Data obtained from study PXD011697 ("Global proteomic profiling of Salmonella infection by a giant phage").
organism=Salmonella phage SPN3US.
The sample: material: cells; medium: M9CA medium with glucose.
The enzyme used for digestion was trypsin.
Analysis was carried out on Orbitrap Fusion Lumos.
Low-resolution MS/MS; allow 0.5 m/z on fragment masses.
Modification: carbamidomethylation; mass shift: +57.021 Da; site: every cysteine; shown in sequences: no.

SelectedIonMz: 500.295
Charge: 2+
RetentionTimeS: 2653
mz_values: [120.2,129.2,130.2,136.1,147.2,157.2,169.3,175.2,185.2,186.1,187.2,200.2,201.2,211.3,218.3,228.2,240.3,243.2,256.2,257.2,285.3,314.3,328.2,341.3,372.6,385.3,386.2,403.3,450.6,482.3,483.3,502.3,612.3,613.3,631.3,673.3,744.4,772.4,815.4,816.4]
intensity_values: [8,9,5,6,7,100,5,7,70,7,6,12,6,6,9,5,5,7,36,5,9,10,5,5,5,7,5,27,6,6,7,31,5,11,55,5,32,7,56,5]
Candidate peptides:
  ALAIEVGQAK, probability 0.99
Chemical formula: C44H78N12O14
Explained intensity: 78%
Bonds covered: 7 of 9
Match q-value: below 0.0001
Observed mass: 998.575 Da
Stretches of unproven order: A1-L2, G7-Q8
What each peak is: 157.2 a2, 185.2 b2, 815.4 y8, 631.3 y6, 256.2 b3, 744.4 y7, 502.3 y5, 403.3 y4, 200.2 y2-H2O, 613.3 y6-H2O, 218.3 y2, 129.2 y1-H2O, 147.2 y1, 385.3 y4-H2O, 816.4 y8 iso1, 341.3 a4, 228.2 a3, 328.2 y3-H2O